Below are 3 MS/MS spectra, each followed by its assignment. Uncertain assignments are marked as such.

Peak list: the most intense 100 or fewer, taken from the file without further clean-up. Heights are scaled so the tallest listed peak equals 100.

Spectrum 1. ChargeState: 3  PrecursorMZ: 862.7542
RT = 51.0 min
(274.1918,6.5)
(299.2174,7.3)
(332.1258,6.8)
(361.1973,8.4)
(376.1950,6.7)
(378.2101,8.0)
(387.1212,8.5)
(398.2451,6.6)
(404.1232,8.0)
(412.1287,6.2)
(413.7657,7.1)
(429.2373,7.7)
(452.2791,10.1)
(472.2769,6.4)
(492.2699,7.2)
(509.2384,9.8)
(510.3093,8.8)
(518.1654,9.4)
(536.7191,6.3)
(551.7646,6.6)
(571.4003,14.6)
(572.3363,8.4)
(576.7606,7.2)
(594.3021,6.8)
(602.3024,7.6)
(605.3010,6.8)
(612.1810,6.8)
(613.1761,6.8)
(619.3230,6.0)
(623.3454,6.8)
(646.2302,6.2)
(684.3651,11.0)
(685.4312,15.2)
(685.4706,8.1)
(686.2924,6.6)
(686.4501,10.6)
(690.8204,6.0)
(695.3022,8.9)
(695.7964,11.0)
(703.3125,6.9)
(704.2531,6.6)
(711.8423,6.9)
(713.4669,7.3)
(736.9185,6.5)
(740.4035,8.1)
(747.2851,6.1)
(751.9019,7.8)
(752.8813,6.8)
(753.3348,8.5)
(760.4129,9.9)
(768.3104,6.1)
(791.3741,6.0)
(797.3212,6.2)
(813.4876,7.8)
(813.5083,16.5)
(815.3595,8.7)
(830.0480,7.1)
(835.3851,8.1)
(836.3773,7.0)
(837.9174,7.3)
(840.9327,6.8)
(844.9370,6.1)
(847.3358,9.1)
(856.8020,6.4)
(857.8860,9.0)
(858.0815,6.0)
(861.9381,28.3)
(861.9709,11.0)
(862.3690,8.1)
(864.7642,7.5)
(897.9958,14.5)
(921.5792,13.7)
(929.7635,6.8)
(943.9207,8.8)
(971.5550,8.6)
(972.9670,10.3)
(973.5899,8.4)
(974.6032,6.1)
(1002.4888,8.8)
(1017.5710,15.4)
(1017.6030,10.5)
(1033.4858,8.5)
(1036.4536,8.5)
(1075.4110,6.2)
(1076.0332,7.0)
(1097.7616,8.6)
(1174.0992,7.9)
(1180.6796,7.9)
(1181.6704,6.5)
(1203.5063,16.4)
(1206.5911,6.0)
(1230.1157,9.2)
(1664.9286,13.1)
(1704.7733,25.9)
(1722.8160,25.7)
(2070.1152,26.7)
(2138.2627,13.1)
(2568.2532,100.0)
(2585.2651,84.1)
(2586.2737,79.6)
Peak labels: 2586.2737 (p), 1203.5063 (b9-NH3), 1017.5710 (y9), 685.4312 (y6), 571.4003 (y5), 1664.9286 (y14), 518.1654 (b4), 695.3022 (b11-NH3++), 740.4035 (y13++), 1180.6796 (y10), 813.4876 (y7), 274.1918 (y2), 472.2769 (y8-NH3++), 646.2302 (b5), 1206.5911 (b20++)
Sequence: QNC(+57.02)DQFEK(+57.02)LGEYGFQNALIVR
Est. probability: 0.30
Runners-up: QNC(+57.02)DQFEKLGE(+57.02)YGFQNALIVR (0.05)

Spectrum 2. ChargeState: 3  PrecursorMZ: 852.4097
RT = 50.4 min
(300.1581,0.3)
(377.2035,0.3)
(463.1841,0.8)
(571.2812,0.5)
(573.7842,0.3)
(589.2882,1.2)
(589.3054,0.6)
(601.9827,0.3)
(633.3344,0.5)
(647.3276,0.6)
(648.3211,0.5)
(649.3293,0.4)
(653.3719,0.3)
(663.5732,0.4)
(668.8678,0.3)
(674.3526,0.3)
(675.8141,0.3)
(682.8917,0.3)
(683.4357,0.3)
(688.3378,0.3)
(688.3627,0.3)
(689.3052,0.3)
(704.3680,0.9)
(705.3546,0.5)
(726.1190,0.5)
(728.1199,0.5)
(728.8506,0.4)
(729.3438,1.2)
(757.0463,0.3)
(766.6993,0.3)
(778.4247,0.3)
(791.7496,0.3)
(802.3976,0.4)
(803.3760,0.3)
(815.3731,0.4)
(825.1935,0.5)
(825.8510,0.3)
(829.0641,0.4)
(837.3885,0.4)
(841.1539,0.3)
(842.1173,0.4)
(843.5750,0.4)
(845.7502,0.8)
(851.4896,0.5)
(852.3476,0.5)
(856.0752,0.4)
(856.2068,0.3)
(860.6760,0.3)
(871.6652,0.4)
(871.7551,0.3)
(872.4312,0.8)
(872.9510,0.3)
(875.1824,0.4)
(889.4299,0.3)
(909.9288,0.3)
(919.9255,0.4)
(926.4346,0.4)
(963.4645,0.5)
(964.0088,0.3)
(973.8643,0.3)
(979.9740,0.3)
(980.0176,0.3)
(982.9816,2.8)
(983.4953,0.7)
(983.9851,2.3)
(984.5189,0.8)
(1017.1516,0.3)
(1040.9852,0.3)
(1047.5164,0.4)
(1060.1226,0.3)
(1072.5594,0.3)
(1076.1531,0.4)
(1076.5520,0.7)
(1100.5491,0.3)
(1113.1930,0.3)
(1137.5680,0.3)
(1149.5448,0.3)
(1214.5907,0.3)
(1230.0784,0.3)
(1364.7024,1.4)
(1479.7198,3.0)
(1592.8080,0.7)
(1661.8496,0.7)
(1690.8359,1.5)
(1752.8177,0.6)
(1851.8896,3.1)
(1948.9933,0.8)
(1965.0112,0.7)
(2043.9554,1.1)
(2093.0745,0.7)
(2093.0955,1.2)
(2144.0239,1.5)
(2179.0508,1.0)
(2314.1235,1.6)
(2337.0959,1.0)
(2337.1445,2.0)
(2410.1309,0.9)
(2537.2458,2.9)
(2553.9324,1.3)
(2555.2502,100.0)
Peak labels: 2555.2502 (p), 1851.8896 (y15), 1479.7198 (b12), 982.9816 (y16++), 1364.7024 (b11), 589.2882 (y5), 2179.0508 (b18), 2337.0959 (y19), 704.3680 (b6), 463.1841 (b4), 2093.0745 (y17), 1076.5520 (y9), 1592.8080 (b13), 1752.8177 (b14), 647.3276 (b10++), 963.4645 (y8), 571.2812 (y5-H2O), 926.4346 (y15++), 802.3976 (y13++), 728.8506 (y12++), 377.2035 (y3)
Sequence: AFDEKLFTFH(+57.02)ADIC(+57.02)TLPDTEK
Est. probability: 0.30
Runners-up: AFDEKLFTFHAD(+57.02)IC(+57.02)TLPDTEK (0.05)

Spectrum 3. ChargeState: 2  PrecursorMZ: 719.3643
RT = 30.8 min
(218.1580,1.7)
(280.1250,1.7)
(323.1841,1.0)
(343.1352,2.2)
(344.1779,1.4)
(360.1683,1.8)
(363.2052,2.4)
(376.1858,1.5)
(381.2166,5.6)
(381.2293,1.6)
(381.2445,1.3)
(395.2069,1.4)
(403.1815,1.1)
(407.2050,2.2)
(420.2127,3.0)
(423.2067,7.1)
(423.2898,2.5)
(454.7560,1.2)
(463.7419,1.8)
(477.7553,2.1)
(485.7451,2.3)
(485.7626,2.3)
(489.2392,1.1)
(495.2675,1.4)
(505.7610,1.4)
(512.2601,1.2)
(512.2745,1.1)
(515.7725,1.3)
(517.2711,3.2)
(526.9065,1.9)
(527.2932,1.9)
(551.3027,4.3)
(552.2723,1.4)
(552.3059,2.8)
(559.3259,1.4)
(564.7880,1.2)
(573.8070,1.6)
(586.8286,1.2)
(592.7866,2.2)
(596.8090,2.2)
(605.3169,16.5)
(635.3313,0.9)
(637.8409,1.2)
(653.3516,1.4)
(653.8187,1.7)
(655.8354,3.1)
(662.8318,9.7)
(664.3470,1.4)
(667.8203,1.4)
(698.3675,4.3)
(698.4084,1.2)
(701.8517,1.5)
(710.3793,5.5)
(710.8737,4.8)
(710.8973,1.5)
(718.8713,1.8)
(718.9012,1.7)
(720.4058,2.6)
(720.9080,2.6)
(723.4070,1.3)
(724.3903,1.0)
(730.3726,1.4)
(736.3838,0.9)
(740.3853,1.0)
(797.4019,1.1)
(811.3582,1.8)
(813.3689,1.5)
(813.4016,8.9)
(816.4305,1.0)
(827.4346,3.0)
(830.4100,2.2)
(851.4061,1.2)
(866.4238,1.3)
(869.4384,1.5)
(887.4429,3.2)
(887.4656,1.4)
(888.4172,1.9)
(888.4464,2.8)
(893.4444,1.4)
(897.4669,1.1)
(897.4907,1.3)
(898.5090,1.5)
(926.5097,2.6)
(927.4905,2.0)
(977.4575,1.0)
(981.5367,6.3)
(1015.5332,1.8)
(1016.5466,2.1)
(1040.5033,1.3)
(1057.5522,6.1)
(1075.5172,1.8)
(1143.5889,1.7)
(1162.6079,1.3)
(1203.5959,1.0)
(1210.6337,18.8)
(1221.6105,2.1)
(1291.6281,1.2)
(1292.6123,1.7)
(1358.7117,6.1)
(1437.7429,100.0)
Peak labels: nothing assigned
Sequence: unassigned

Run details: Derived from Arabidopsis thaliana. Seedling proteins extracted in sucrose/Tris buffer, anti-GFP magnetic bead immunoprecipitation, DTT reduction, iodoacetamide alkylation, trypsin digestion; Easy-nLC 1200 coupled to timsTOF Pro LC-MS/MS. The sample: material: seedlings; time: 10 days; extract: anti-GFP immunoprecipitation. The sample was digested using trypsin. The fragmentation method was CID, and the measurements were made on timsTOF Pro.